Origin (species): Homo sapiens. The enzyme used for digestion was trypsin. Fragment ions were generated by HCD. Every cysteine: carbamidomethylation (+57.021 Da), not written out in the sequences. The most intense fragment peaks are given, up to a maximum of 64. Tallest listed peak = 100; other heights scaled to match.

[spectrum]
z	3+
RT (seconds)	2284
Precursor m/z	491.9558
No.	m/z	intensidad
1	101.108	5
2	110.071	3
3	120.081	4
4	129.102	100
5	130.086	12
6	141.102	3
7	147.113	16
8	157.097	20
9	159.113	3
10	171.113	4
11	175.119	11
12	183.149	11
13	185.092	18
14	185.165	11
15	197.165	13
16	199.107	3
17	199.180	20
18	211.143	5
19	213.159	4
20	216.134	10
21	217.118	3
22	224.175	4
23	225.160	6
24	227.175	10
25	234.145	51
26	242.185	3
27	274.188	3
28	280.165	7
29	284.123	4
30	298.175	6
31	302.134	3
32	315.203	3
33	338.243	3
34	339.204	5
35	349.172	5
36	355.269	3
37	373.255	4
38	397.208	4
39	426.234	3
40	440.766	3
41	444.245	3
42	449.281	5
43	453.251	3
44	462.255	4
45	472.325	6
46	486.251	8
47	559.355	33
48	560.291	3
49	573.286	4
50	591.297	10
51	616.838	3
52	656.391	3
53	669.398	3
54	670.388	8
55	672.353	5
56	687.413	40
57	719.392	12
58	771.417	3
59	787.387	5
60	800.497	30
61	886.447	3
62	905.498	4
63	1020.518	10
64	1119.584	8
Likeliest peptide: KLIVDSVKELDSK
Chance of being right: 0.99
Molecular formula: C65H116N16O22 | Precursor error: +0.4 ppm | Intensity explained: 49% | Backbone bonds with an ion: 11 of 12 | Protein match: Double-strand-break repair protein rad21 homolog (RAD21, O60216) | Protein's organism: Homo sapiens | Order taken from the database: K1-L2
Assigned peaks:
a1: 101.108
y1-H2O: 129.102
y1-NH3: 130.086
y1: 147.113
y2-H2O: 216.134
y2-NH3: 217.118
b2-H2O: 224.175
b2-NH3: 225.160
y2: 234.145
b2: 242.185
int VDS-H2O: 284.123
int VDS: 302.134
int SVK: 315.203
b3-NH3: 338.243
y3: 349.172
b3: 355.269
y4-H2O: 444.245
y8++: 453.251
y4: 462.255
int KELD: 486.251
y10++: 560.291
y5-H2O: 573.286
y5: 591.297
y11++: 616.838
b6: 656.391
y6: 719.392
y8: 905.498
y9: 1020.518
y10: 1119.584